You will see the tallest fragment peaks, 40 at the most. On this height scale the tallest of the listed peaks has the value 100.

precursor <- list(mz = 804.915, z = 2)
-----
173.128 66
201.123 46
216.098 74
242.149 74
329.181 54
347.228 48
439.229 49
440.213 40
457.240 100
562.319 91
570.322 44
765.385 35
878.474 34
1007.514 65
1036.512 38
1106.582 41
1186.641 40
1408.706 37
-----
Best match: TVSGSAVELSEVAFGR (prob. 0.90)
Calculated monoisotopic mass: 1607.8155 Da
Bonds covered: 5 of 15
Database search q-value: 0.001
Observed mass: 1607.815 Da
Stretches of unproven order: T1-V2, S3-A6, S10-R16
What each peak is: 765.385 y7 | 878.474 y8 | 1007.514 y9 | 1106.582 y10 | 1408.706 y14 | 201.123 b2 | 173.128 a2 | 216.098 int. GSA

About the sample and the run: Sample conditions: material: biological traces on historical clothing; extract: SDS-PAGE single band, trypsin digest. Digested with trypsin. Instrument = Orbitrap Astral.